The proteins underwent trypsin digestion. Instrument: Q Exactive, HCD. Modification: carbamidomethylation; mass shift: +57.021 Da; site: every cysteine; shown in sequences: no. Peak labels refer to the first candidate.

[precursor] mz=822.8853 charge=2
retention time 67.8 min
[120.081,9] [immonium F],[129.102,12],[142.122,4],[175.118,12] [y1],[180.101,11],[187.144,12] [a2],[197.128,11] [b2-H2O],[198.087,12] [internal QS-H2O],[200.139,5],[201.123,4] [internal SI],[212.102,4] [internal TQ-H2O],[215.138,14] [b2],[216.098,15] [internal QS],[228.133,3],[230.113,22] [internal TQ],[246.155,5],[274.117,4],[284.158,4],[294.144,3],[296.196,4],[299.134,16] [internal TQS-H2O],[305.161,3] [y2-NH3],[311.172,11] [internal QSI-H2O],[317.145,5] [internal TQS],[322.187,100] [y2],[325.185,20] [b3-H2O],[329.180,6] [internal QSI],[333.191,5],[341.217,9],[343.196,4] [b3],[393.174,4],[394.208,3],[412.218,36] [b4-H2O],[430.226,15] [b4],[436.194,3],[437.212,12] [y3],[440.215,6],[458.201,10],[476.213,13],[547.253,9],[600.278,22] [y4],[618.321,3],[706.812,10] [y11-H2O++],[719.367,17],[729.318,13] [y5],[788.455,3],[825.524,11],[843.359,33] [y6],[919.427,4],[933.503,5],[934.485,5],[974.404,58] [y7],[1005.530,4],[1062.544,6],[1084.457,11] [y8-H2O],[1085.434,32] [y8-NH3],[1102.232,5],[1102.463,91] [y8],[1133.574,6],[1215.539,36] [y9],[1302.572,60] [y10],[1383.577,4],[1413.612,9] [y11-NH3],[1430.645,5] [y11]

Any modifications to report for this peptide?
No.

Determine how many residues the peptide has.
The peptide has 13 residues.

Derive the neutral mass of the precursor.
1643.756 Da; that is (m/z − 1.00728) times 2.

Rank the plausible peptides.
  ITQSIQMNEYDFR [0.99]